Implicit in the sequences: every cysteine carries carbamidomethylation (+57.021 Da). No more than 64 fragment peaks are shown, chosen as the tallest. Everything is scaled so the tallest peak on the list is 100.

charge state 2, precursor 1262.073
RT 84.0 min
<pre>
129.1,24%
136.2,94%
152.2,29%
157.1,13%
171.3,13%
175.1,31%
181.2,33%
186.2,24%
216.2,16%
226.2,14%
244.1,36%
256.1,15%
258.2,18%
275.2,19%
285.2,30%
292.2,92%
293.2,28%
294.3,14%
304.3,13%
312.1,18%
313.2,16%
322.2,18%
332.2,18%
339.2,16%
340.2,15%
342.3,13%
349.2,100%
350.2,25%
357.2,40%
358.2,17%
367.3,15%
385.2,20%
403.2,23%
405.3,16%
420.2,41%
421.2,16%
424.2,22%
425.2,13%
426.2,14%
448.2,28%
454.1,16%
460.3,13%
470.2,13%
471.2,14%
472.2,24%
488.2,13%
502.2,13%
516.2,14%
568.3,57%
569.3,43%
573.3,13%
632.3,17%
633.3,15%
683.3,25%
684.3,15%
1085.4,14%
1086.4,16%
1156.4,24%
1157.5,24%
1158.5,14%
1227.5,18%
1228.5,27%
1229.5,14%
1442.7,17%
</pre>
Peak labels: y1+ +R 175.1; y2+ +M(ox) 322.2; y4+ +YF 632.3; b2+ +YQ 292.2; b3+ +G 349.2; b4+ +V 448.2; y1-H2O+ 157.1; y2-H2O+ 304.3; b2-NH3+ 275.2; b3-NH3+ 332.2; a4+ 420.2; b3+ isotope 350.2
Proposed peptide: YQGVVGLEGDTLAACLEDYFM(ox)R (90%)
Theoretical neutral mass: 2522.1458 Da
Bonds covered: 6 of 21
Protein: 33 kDa chaperonin (hslO, P0A6Y7)
Organism: Escherichia coli
Neutral mass: 2522.131 Da
Order not fixed by the main ion series: Y1-Q2, V5-D18, Y19-F20

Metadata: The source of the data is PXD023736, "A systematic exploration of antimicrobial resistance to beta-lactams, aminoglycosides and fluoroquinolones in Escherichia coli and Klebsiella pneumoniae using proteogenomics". Biological source: Escherichia coli. The sample: material: cell pellet; medium: Mueller-Hinton II broth; time: overnight culture. Enzymatic digestion was performed using trypsin. Recorded with HCD fragmentation (instrument: Orbitrap Fusion Lumos). Fragments were measured at unit resolution, so match them within 0.5 m/z.